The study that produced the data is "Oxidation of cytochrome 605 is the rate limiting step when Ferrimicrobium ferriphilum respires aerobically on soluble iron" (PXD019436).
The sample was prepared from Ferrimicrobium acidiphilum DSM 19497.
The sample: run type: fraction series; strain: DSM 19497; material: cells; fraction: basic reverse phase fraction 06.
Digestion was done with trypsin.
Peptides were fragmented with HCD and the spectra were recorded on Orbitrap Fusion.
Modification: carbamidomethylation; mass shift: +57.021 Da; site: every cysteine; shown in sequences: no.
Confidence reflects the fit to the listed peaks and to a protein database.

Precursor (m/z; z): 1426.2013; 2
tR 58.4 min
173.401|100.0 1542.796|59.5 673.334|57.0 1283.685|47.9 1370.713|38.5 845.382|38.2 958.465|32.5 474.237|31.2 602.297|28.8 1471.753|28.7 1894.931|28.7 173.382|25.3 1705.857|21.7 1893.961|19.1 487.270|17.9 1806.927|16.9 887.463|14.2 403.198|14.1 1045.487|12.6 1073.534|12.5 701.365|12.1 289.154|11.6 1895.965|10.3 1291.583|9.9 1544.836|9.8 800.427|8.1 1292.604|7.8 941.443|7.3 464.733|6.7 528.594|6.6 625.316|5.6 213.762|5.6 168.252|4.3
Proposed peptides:
#1 [Formyl]-FLNAQAGDLSTYATSPIWSVVDGPWK, 90%
Mods: formylation on the N-terminus
Molecular formula: C132H191N31O40
Error: +0.6 ppm
Intensity explained: 73%
Source protein: Periplasmic oligopeptide-binding protein (oppA, A0A0D8FXN5)
Position in protein: 243-268
Order not fixed by the main ion series: F1-L2, G7-D8, P16-I17, V21-D22, G23-K26
Fragment assignments:
b2: 289.154
b3: 403.198
b4: 474.237
y4: 487.270
b5: 602.297
b6: 673.334
y6: 701.365
y7: 800.427
b8: 845.382
y8: 887.463
b9-17: 941.443
b9: 958.465
b10: 1045.487
y9: 1073.534
y11: 1283.685
b12-18: 1291.583
b12-17: 1292.604
y12: 1370.713
y13: 1471.753
y14: 1542.796
y15: 1705.857
y16: 1806.927
y17: 1893.961